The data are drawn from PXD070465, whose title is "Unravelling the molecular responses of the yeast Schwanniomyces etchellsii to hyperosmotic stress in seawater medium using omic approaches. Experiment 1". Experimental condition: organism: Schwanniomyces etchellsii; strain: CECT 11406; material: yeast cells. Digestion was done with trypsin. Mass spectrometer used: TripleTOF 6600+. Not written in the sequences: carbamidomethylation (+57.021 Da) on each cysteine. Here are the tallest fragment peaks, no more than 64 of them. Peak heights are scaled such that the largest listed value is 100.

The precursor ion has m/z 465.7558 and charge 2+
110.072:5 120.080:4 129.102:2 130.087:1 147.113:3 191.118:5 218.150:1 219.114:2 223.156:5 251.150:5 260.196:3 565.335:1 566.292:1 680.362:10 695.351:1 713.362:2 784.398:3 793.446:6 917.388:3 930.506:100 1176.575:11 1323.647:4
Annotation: 147.113 -> y1; 218.150 -> y2; 565.335 -> y5; 680.362 -> y6; 793.446 -> y7; 251.150 -> b2; 566.292 -> b5; 713.362 -> b6; 784.398 -> b7; 129.102 -> y1-H2O; 130.087 -> y1-NH3; 695.351 -> b6-H2O; 223.156 -> a2; 930.506 -> precursor; 110.072 -> Imm-H; 120.080 -> Imm-F
Proposed sequence: HIDVTFAK, firm
Molecular formula: C43H67N11O12
Explained intensity: 85%
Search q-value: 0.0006
Neutral mass: 929.497 Da